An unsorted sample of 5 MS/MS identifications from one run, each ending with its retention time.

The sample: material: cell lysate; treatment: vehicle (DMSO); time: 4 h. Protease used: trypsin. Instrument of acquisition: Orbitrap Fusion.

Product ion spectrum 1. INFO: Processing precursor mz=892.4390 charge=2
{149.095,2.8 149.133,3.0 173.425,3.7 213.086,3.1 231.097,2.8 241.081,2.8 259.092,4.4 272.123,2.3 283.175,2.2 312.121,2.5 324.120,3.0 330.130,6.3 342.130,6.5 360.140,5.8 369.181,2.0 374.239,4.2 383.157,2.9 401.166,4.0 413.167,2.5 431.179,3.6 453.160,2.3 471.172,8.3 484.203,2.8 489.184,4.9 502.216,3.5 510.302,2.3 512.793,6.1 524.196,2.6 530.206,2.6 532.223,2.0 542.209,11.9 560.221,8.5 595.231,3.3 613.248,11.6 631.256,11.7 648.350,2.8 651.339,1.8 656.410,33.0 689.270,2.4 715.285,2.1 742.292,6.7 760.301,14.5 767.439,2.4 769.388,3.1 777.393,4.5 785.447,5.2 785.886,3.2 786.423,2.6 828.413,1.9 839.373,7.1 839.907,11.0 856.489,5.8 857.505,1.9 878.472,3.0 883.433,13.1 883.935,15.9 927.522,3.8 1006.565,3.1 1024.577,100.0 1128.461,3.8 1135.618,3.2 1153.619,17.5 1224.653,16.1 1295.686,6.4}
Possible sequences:
1. ETEEAAEPAAEPGKGGLK: almost certain
Matched peaks: 213.086 = b2-H2O, 231.097 = b2, 241.081 = internal-EE-H2O, 259.092 = internal-EE, 272.123 = internal-EAA, 283.175 = internal-PGK, 312.121 = internal-EEA-H2O, 330.130 = internal-EEA, 342.130 = b3-H2O, 360.140 = b3, 374.239 = y4, 401.166 = internal-EEAA, 431.179 = internal-TEEA, 471.172 = b4-H2O, 489.184 = b4, 510.302 = internal-PGKGGL, 512.793 = y11^2, 532.223 = a5, 542.209 = b5-H2O, 560.221 = b5, 613.248 = b6-H2O, 631.256 = b6, 648.350 = y14^2, 656.410 = y7, 742.292 = b7-H2O, 760.301 = b7, 767.439 = y8-H2O, 777.393 = y16^2, 785.447 = y8, 856.489 = y9, 883.433 = p-H2O^2, 883.935 = p-NH3^2, 927.522 = y10, 1006.565 = y11-H2O, 1024.577 = y11, 1128.461 = b11, 1135.618 = y12-H2O, 1153.619 = y12, 1224.653 = y13, 1295.686 = y14
Elution time: 45.5 minutes

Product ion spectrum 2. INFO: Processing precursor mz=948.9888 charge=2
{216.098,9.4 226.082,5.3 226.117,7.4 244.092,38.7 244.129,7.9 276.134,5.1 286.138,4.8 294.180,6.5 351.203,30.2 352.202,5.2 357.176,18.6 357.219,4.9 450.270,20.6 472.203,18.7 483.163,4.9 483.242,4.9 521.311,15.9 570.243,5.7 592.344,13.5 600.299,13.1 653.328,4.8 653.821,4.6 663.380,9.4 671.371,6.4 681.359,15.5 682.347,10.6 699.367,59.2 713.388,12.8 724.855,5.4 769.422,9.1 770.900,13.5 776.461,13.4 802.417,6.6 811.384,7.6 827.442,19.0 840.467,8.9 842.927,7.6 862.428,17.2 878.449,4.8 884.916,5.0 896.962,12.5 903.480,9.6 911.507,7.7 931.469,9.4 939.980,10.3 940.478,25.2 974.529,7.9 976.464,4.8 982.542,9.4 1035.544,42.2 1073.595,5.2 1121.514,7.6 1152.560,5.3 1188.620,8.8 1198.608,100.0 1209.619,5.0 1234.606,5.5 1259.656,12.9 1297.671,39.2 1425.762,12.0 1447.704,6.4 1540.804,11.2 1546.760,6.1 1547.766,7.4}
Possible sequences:
1. NELDKVYSGDIAAAVGFK: almost certain
Matched peaks: 216.098 = a2, 226.082 = b2-H2O, 244.092 = b2, 244.129 = internal-DK, 286.138 = internal-GDI, 294.180 = y2, 351.203 = y3, 357.176 = b3, 450.270 = y4, 472.203 = b4, 521.311 = y5, 592.344 = y6, 600.299 = b5, 653.328 = b12^2, 663.380 = y7, 671.371 = a6, 681.359 = b6-H2O, 682.347 = b6-NH3, 699.367 = b6, 713.388 = y14^2, 770.900 = y15^2, 776.461 = y8, 827.442 = y16^2, 862.428 = b7, 939.980 = p-H2O^2, 940.478 = p-NH3^2, 1035.544 = y11, 1121.514 = b10, 1198.608 = y12, 1234.606 = b11, 1297.671 = y13, 1425.762 = y14, 1447.704 = b14, 1540.804 = y15, 1546.760 = b15, 1547.766 = b15 isotope
Likely also present: FQTYVADVAAQALNTSAK [z=2] - 276.134 = b2, 974.529 = y10, 1073.595 = y11, 1188.620 = y12, 1259.656 = y13
Elution time: 114.2 minutes

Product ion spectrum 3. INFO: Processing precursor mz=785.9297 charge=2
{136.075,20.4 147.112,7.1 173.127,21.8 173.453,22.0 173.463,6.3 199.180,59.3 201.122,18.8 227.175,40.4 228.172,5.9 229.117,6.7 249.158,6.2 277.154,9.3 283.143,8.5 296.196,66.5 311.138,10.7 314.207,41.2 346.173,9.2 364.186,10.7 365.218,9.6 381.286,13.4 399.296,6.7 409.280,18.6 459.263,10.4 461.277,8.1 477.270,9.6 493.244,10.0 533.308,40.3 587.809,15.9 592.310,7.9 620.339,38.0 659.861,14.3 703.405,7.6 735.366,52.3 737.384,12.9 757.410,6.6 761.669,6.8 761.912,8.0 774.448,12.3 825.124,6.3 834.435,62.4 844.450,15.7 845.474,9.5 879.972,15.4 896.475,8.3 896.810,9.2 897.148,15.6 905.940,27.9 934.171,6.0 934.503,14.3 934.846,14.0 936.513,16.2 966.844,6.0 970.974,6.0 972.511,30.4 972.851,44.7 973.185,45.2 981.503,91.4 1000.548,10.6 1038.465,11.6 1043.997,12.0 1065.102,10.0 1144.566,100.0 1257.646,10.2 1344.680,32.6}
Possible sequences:
1. LLSIYFVDSPAFAK: almost certain
Matched peaks: 136.075 = Imm-Y, 147.112 = y1, 199.180 = a2, 201.122 = y2-NH3, 227.175 = b2, 249.158 = internal-IY-CO, 277.154 = internal-IY, 283.143 = internal-YF-CO, 296.196 = b3-H2O, 311.138 = internal-YF, 314.207 = b3, 346.173 = internal-SIY-H2O, 364.186 = internal-SIY, 365.218 = y3, 409.280 = b4-H2O, 477.270 = internal-LSIY, 533.308 = y5, 620.339 = y6, 735.366 = y7, 834.435 = y8, 981.503 = y9, 1144.566 = y10, 1257.646 = y11, 1344.680 = y12
Elution time: 130.9 minutes

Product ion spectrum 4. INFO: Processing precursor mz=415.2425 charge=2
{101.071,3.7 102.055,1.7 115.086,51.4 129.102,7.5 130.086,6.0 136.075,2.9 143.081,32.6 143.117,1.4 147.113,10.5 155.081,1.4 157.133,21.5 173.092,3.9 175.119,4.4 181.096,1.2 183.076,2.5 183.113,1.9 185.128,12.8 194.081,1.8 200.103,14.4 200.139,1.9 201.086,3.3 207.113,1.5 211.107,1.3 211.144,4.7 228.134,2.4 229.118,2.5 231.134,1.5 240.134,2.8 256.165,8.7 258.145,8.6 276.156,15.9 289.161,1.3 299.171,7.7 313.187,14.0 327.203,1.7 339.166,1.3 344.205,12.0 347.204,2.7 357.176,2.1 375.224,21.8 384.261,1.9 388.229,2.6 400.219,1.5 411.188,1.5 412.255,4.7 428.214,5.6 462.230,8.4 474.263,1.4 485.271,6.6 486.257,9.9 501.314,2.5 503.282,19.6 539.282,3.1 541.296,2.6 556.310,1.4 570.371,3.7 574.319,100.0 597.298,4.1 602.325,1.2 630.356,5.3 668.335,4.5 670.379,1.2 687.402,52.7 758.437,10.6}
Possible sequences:
1. AAIAQVEK: almost certain
Matched peaks: 101.071 = Imm-Q, 102.055 = Imm-E, 115.086 = a2, 129.102 = y1-H2O, 130.086 = y1-NH3, 143.081 = b2, 147.113 = y1, 157.133 = internal-AI-CO, 185.128 = internal-AI, 200.103 = internal-AQ, 200.139 = internal-QV-CO, 211.107 = internal-VE-H2O, 228.134 = internal-QV, 229.118 = internal-VE, 256.165 = b3, 258.145 = y2-H2O, 276.156 = y2, 299.171 = internal-AQV, 313.187 = internal-IAQ, 327.203 = b4, 339.166 = internal-QVE-H2O, 344.205 = y6^2, 357.176 = internal-QVE, 375.224 = y3, 412.255 = internal-IAQV, 428.214 = internal-AQVE, 485.271 = y4-H2O, 486.257 = y4-NH3, 503.282 = y4, 556.310 = y5-H2O, 574.319 = y5, 670.379 = y6-NH3, 687.402 = y6, 758.437 = y7
Elution time: 38.4 minutes

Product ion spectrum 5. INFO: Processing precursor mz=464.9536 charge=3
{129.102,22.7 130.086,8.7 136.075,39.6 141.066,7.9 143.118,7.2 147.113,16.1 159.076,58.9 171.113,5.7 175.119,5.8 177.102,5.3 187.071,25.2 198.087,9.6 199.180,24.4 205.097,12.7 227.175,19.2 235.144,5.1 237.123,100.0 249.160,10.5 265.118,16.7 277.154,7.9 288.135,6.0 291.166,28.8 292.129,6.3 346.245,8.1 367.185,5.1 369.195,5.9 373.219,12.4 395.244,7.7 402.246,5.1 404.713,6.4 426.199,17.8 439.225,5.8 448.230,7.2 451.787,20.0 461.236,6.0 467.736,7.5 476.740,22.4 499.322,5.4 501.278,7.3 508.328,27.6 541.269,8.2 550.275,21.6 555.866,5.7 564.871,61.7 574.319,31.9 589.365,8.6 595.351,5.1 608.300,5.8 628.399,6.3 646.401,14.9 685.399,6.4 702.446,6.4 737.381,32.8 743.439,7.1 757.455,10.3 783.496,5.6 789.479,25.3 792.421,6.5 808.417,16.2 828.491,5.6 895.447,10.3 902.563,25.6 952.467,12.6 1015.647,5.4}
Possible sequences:
1. TYLLLSLKDAKK: almost certain
Matched peaks: 129.102 = y1-H2O, 130.086 = y1-NH3, 136.075 = Imm-Y, 147.113 = y1, 159.076 = internal-DA-CO, 187.071 = internal-DA, 199.180 = internal-LL-CO, 227.175 = internal-LL, 237.123 = a2, 249.160 = internal-YL-CO, 265.118 = b2, 277.154 = internal-YL, 346.245 = y3, 395.244 = y7^2, 451.787 = y8^2, 499.322 = y9-H2O^2, 508.328 = y9^2, 555.866 = y10-H2O^2, 564.871 = y10^2, 589.365 = y5, 646.401 = y11^2, 702.446 = y6, 789.479 = y7, 902.563 = y8, 1015.647 = y9
Elution time: 79.1 minutes